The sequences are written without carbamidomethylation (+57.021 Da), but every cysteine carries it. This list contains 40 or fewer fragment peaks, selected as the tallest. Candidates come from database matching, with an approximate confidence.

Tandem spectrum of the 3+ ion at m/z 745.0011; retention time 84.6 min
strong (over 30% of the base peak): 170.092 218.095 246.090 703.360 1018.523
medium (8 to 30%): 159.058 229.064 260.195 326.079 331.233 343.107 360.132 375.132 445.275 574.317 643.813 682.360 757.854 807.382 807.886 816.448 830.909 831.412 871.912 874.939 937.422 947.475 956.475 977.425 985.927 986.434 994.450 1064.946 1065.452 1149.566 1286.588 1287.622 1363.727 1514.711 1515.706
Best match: NMNMEVNNHMAMIEENAIK (prob. 0.99)
PTMs: none | Chemical formula: C90H149N27O31S4 | Calculated monoisotopic mass: 2231.9796 Da | Precursor error: +0.9 ppm | Explained intensity: 68% | Cleavages seen: 15 of 18 | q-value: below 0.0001 | From protein: Translation initiation factor IF-2 (infB, A0ABM5LWF1) | Protein positions: 26-44
Ions assigned: [(260.20, "y2"), (331.23, "y3"), (445.28, "y4"), (574.32, "y5"), (703.36, "y6"), (816.45, "y7"), (947.48, "y8"), (1018.52, "y9"), (1149.57, "y10"), (643.81, "y11++"), (1514.71, "y13"), (757.85, "y13++"), (807.38, "y14++"), (871.91, "y15++"), (937.42, "y16++"), (994.45, "y17++"), (246.09, "b2"), (360.13, "b3"), (985.93, "y17-NH3++"), (229.06, "b2-NH3"), (343.11, "b3-NH3"), (218.10, "a2"), (375.13, "NME internal"), (807.89, "y14++ 13C"), (986.43, "y17-NH3++ 13C"), (1515.71, "y13 13C")]

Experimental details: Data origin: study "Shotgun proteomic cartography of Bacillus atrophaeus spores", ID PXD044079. Source organism: Bacillus atrophaeus ATCC 9372. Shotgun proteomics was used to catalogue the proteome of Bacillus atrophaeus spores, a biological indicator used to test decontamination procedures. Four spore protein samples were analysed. Conditions of this sample: strain: ATCC 9372; material: spores; extract: SDS-PAGE single band, trypsin digest. The proteins had been digested by trypsin. The mass spectrometer was Q Exactive HF.